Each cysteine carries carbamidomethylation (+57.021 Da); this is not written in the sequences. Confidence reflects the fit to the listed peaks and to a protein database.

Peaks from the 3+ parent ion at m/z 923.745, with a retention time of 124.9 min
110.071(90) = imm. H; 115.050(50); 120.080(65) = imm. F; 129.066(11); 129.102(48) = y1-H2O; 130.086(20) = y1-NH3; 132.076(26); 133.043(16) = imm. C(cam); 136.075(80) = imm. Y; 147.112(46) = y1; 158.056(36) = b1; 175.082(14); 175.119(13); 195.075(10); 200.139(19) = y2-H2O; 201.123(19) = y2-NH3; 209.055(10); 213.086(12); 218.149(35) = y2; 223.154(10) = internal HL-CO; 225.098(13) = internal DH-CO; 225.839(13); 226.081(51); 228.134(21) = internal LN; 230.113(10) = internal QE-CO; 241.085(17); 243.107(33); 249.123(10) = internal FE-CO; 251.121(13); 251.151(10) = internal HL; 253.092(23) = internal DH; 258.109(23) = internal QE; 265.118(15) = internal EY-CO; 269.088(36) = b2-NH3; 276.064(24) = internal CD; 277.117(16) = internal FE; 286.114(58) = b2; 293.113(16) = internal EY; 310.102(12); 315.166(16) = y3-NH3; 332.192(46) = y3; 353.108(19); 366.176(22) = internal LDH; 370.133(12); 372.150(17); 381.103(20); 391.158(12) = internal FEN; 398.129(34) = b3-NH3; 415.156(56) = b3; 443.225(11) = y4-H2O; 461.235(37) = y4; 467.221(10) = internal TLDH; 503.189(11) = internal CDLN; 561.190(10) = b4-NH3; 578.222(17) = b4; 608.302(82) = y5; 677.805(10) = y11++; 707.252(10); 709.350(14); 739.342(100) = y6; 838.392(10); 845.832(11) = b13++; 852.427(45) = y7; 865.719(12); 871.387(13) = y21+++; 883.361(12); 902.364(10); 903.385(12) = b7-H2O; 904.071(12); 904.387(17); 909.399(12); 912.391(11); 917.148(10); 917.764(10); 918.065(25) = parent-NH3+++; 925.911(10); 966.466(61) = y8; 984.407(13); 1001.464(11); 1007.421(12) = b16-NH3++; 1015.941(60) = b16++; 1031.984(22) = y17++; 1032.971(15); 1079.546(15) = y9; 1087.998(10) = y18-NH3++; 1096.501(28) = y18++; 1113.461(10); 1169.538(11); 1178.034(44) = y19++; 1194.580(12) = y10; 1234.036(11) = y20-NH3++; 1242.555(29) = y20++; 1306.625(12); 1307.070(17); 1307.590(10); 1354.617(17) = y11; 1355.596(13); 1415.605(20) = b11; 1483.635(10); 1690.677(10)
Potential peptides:
- (+43.01)-NQEYETLDHLECDLNLMFENAK [0.75]
Measured neutral mass: 2768.213 Da

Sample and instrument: Organism(s): Homo sapiens. The protease used was trypsin. Instrument used: Q Exactive. Fragmentation used: HCD.